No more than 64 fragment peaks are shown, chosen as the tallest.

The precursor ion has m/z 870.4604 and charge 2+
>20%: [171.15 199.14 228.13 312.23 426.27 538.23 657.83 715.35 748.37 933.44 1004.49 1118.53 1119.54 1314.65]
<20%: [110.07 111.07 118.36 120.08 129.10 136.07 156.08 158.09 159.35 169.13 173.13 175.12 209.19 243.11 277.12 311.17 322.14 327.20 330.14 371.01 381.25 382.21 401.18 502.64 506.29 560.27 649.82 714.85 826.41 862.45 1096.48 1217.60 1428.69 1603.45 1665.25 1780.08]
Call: VVLNPVNAGQPLHASSH
ID confidence: confident
Elemental formula: C76H122N24O23; Explained intensity: 79%; Backbone bonds with an ion: 13 of 16; From protein: Inositol 1,4,5-trisphosphate-gated calcium channel ITPR1 (ITPR1, Q14643); Protein positions: 182-198; Protein's organism: Homo sapiens
Fragment ions: 156.08 -> y1 | 243.11 -> y2 | 330.14 -> y3 | 401.18 -> y4 | 538.23 -> y5 | 748.37 -> y7 | 933.44 -> y9 | 1004.49 -> y10 | 1118.53 -> y11 | 1217.60 -> y12 | 1314.65 -> y13 | 657.83 -> y13++ | 1428.69 -> y14 | 714.85 -> y14++ | 199.14 -> b2 | 312.23 -> b3 | 426.27 -> b4 | 506.29 -> b5-NH3 | 171.15 -> a2 | 228.13 -> internal LN | 311.17 -> internal NPV | 327.20 -> internal VLN | 382.21 -> internal PVNA | 110.07 -> imm H

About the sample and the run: Species of origin: Homo sapiens. Fragmentation type: HCD.